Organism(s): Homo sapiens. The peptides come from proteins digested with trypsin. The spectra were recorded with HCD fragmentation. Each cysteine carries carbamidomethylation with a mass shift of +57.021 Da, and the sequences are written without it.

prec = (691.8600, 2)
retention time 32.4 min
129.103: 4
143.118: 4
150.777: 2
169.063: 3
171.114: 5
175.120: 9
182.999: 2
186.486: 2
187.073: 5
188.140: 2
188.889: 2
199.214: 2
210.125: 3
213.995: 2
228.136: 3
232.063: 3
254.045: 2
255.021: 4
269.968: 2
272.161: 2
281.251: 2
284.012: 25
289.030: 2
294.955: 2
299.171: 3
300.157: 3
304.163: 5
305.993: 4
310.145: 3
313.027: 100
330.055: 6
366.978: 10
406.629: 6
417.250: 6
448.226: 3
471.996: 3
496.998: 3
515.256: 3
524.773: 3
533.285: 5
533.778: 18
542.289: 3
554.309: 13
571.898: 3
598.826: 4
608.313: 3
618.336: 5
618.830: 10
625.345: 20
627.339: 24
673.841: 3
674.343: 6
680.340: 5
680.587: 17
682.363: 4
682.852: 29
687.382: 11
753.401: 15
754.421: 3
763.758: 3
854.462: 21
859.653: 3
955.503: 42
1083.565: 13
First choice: Q(+0.98)GLQTTQAHLER (prob. 99%)
Mods: deamidation on Q1; Elemental formula: C57H95N19O21; Theoretical neutral mass: 1381.6950 Da; Precursor error: +7.6 ppm; Intensity explained: 50%; From protein: GTPase-activating protein and VPS9 domain-containing protein 1 (GAPVD1, Q14C86); Location: 1222-1233; Precursor neutral mass: 1381.705 Da
Fragment assignments: 955.50 is y8, 682.85 is parent-H2O^2, 627.34 is y11^2, 854.46 is y7, 625.35 is y5, 533.78 is y9-NH3^2, 753.40 is y6, 554.31 is y4, 1083.57 is y9, 618.83 is y11-NH3^2, 175.12 is y1, 417.25 is y3, 304.16 is y2, 618.34 is y11-H2O^2, 171.11 is internal GL, 187.07 is b2, 533.29 is y9-H2O^2, 598.83 is y10^2, 143.12 is internal GL-CO, 542.29 is y9^2, 169.06 is b2-H2O, 608.31 is y5-NH3, 300.16 is b3, 272.16 is a3